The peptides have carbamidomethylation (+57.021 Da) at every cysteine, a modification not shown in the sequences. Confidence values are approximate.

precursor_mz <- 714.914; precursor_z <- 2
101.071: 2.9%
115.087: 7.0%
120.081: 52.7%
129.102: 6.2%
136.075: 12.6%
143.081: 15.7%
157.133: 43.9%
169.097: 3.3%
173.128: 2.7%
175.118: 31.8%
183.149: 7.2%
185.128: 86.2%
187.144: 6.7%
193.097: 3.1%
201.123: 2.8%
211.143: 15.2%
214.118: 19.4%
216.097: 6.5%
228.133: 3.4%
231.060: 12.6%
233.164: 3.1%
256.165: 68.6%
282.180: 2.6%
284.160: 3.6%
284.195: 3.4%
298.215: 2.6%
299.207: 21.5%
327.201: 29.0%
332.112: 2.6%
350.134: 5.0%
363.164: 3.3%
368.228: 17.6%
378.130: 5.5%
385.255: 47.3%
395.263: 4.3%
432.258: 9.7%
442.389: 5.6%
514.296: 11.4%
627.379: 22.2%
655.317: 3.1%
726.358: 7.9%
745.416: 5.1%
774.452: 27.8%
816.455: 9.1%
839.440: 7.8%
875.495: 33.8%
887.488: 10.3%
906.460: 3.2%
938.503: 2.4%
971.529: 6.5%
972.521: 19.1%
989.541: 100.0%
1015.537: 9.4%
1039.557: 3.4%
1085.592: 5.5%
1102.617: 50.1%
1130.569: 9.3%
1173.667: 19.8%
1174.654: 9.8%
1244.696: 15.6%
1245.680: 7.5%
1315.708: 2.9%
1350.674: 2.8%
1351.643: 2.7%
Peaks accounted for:
175.118 → y1 +R
385.255 → y3 +PI
514.296 → y4 +E
627.379 → y5 +L
774.452 → y6 +F
875.495 → y7 +T
989.541 → y8 +N
1102.617 → y9 +I
1173.667 → y10 +A
1244.696 → y11 +A
185.128 → b2 +LA
256.165 → b3 +A
327.201 → b4 +A
368.228 → y3-NH3
971.529 → y8-H2O
972.521 → y8-NH3
1085.592 → y9-NH3
157.133 → a2
299.207 → a4
115.087 → internal AA-CO
143.081 → internal AA
183.149 → internal PI-CO
211.143 → internal PI
214.118 → internal AAA
228.133 → internal IN
363.164 → internal NTF
120.081 → imm(F)
Likeliest peptide: LAAAINTFLEPIR (0.99)
Calculated mass: 1427.8136 Da
Bonds covered: 10 of 12
Protein: Tryptophan--tRNA ligase (trpS, A0AA87NTC5)
Observed mass: 1427.813 Da
Likely also present: TNDVAGDGTTTATVLAYSMVR, 3+, precursor 715.02. Ions: b2 216.097, y5 655.317, y6 726.358, y7 839.440, y9 1039.557

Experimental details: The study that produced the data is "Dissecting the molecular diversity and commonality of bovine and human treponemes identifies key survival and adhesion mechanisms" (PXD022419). Experimental condition: material: cell pellet. Enzyme used for proteolysis: trypsin. Spectrometer: Q Exactive.